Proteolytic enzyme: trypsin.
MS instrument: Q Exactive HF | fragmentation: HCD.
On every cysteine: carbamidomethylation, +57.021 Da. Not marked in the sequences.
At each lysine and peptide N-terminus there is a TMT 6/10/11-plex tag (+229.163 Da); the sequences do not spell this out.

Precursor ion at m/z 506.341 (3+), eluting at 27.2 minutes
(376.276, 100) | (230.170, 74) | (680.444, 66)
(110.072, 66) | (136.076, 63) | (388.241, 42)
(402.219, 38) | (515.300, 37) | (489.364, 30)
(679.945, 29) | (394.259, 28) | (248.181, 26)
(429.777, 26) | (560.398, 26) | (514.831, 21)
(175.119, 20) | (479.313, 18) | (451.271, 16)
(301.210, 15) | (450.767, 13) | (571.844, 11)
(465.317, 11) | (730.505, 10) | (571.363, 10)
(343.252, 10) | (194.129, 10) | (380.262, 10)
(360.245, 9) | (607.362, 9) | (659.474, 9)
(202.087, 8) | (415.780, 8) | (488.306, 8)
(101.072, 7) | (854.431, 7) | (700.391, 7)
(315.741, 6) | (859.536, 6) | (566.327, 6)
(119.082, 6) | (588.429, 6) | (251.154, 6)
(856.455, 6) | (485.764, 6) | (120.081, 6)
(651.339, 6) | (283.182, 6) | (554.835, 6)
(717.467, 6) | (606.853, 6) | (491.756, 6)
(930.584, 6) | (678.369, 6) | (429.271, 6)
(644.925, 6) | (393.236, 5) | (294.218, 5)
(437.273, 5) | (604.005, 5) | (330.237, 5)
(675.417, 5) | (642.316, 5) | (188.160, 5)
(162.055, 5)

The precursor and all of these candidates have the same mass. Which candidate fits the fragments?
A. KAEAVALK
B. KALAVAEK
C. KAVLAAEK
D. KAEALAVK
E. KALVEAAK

It is A, KAEAVALK.

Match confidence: 99%
Ion assignments:
ion	m/z
y1 +K	376.276
y2 +L	489.364
y3 +A	560.398
y4 +V	659.474
y4++	330.237
y5 +A	730.505
y7 +AE	930.584
b1++ +K	294.218
b3++ +AE	394.259
b4++ +A	429.777
b5++ +V	479.313
b6++ +A	514.831
cleaved tag	230.170